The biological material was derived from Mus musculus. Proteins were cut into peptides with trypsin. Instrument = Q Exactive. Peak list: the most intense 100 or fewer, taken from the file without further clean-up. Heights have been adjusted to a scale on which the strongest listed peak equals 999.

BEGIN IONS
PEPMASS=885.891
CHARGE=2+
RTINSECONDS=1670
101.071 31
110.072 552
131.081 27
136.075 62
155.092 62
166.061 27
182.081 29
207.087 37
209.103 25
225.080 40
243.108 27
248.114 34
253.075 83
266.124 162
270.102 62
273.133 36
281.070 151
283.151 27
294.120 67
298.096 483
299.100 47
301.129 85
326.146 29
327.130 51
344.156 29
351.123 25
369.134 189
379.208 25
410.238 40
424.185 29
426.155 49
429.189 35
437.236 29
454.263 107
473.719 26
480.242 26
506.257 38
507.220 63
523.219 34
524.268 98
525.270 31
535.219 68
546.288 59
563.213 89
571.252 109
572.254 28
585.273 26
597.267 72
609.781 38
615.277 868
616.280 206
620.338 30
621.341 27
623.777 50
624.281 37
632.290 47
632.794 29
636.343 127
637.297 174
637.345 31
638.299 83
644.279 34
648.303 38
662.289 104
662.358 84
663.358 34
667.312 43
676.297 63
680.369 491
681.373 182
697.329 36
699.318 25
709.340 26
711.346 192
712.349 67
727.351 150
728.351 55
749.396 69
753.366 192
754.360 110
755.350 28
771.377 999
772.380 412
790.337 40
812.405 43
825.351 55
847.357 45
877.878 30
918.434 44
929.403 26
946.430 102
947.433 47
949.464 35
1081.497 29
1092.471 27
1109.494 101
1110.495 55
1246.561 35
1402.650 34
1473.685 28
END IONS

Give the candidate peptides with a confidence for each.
{"C(+57.02)HAGHLNGVYHQGGTY": "firm"}

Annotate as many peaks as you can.
  101.071 immonium Q
  110.072 immonium H
  136.075 immonium Y
  182.081 y1
  209.103 int HA
  243.108 int QGG
  266.124 int HQ
  270.102 a2
  273.133 int YH-CO
  298.096 b2
  299.100 b2 M+1
  301.129 int YH
  344.156 int QGGT
  351.123 b3-H2O
  369.134 b3
  379.208 int AGHL
  424.185 b8^2
  426.155 b4
  429.189 int YHQ
  473.719 b9^2
  507.220 y5-H2O
  535.219 a5
  563.213 b5
  623.777 b11^2
  624.281 b11^2 M+1
  644.279 y6-H2O
  648.303 a6
  662.289 y6
  676.297 b6
  790.337 b7
  825.351 y7
  847.357 b8
  918.434 a9
  929.403 b9-NH3
  946.430 b9
  947.433 b9 M+1
  1081.497 a10
  1092.471 b10-NH3
  1109.494 b10
  1110.495 b10 M+1
  1246.561 b11
  1402.650 y13
  1473.685 y14

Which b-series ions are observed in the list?
b2, b3, b4, b5, b6, b7, b8, b9, b10 and b11.

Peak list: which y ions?
y1, y6, y7, y13 and y14.

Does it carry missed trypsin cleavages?
No, none.

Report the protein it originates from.
Fibrinogen gamma chain (Fgg, Q8VCM7), residues 364 to 379.